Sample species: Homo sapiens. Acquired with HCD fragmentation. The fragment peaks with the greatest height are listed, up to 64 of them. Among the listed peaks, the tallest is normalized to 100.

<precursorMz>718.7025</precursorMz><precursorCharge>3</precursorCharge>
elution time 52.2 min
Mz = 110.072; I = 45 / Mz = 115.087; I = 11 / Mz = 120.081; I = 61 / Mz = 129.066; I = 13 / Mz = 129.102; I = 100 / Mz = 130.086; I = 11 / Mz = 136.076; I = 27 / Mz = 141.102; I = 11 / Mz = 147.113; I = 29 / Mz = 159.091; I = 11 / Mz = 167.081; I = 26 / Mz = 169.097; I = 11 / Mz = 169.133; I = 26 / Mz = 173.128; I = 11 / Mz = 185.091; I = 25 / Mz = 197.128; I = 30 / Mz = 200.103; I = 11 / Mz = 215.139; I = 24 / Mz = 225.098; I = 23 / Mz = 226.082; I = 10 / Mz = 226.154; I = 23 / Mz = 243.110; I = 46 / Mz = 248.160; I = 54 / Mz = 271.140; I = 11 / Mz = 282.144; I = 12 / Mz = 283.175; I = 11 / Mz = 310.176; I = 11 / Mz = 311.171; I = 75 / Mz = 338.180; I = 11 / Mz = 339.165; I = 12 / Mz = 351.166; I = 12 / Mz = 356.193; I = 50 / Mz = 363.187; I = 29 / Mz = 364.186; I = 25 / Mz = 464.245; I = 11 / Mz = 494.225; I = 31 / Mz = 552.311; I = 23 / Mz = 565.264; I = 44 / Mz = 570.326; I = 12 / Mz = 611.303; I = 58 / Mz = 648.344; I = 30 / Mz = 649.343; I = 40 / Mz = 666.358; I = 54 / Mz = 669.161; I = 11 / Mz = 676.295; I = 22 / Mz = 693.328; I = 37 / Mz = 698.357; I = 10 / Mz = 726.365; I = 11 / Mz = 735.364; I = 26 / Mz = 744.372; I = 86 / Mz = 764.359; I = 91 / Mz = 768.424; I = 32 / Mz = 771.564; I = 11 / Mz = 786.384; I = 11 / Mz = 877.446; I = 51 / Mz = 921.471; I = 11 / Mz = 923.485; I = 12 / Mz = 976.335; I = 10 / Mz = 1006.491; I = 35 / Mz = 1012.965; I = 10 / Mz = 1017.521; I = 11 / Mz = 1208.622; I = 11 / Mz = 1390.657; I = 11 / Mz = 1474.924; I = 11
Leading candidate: QNLPVNPPSSLEIAQAMDTK as its M+1 isotope
How sure: 0.90
Modified residues: none; Elemental formula: C92H153N25O32S; Monoisotopic mass: 2152.0834 Da; Observed mass: 2153.086 Da (M+1 peak); Residues the ladder does not order: Q1-N2, P4-V5, P7-L11
Annotated peaks:
y1-H2O	129.102
y1-NH3	130.086
y1	147.113
internal-PS-H2O	167.081
internal-PV-CO	169.133
internal-PS	185.091
internal-PV	197.128
internal-AQ	200.103
b2-H2O	225.098
b2-NH3	226.082
b2	243.110
y2	248.160
internal-AQA	271.140
internal-PPS	282.144
internal-PVN	311.171
b3-H2O	338.180
b3-NH3	339.165
b3	356.193
y3	363.187
y4	494.225
b5	552.311
y5	565.264
internal-PPSSLE	611.303
b6-H2O	648.344
b6-H2O isotope	649.343
b6	666.358
y6-NH3	676.295
y6	693.328
y14-H2O^2+	735.364
y14^2+	744.372
y7	764.359
y8	877.446
y9	1006.491